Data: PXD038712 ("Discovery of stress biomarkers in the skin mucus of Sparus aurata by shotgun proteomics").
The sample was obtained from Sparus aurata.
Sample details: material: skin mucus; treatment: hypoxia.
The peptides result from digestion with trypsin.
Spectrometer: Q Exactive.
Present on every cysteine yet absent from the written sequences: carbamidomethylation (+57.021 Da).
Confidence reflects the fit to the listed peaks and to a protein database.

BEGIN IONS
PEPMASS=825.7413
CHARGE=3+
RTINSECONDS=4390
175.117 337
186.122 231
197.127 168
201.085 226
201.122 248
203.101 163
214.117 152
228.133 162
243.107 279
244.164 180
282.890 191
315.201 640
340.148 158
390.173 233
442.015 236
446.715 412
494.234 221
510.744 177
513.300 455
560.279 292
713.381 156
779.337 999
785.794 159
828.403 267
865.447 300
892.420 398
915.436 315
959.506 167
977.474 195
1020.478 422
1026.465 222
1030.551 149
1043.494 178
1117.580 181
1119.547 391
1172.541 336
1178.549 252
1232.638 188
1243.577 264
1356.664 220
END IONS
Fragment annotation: 315.20: y3 +PAK; 513.30: y5 +PT; 713.38: y7 +AE; 828.40: y8 +D; 915.44: y9 +S; 1043.49: y10 +Q; 1172.54: y11 +E; 1243.58: y12 +A; 1356.66: y13 +I; 494.23: b4; 779.34: b7 +GNN; 390.17: b7^2+; 892.42: b8 +I; 446.72: b8^2+; 1020.48: b9 +Q; 510.74: b9^2+; 1119.55: b10 +V; 560.28: b10^2+; 1232.64: b11 +I; 201.12: y2-17; 1026.47: y10-17; 201.09: int. AE; 228.13: int. NL
Rank 1: HNLEGNNIQVIAEQSDAEPTPAK
Probability: 0.99
Next best: n/a
Elemental formula: C104H167N31O39
Precursor error: -0.7 ppm
Explained intensity: 68%
Cleavages seen: 13 of 22
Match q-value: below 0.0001
Protein match: Pre-mRNA 3'-end-processing factor FIP1 (fip1l1b, A0A671YH15)
Protein positions: 322-344